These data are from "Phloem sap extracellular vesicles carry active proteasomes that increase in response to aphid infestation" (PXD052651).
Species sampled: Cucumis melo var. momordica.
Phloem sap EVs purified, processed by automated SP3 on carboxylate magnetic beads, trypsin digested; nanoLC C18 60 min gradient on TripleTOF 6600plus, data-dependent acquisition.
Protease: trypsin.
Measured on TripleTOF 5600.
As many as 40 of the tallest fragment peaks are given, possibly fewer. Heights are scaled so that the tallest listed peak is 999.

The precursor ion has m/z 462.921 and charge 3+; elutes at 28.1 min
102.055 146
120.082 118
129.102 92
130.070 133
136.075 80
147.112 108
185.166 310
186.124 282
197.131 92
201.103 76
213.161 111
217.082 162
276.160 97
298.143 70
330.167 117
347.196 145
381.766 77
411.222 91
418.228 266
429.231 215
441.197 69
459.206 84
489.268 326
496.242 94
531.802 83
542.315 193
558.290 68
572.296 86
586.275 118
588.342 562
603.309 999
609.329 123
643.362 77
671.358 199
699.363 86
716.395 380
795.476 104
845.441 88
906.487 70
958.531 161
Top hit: LVSELEINAAAEK (99%)
PTMs: none; Monoisotopic mass: 1385.7402 Da; Matched intensity: 70%; Bond coverage: 10 of 12; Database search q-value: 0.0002; Species: Cucumis melo; Observed mass: 1385.741 Da
Peak assignments:
102.055 146 E immonium
120.082 118 unknown
129.102 92 y1-H2O
130.070 133 y2-NH3(2+)
136.075 80 unknown
147.112 108 y1
185.166 310 a2
186.124 282 unknown
197.131 92 unknown
201.103 76 y4-NH3(2+)
213.161 111 b2
217.082 162 int. SE
276.160 97 y2
298.143 70 unknown
330.167 117 y3-NH3
347.196 145 y3
381.766 77 unknown
411.222 91 b4-H2O
418.228 266 y4
429.231 215 b4
441.197 69 unknown
459.206 84 int. SELE
489.268 326 y5
496.242 94 unknown
531.802 83 unknown
542.315 193 b5
558.290 68 unknown
572.296 86 unknown
586.275 118 y6-NH3
588.342 562 unknown
603.309 999 y6
609.329 123 unknown
643.362 77 unknown
671.358 199 b6
699.363 86 y7-NH3
716.395 380 y7
795.476 104 unknown
845.441 88 y8
906.487 70 unknown
958.531 161 y9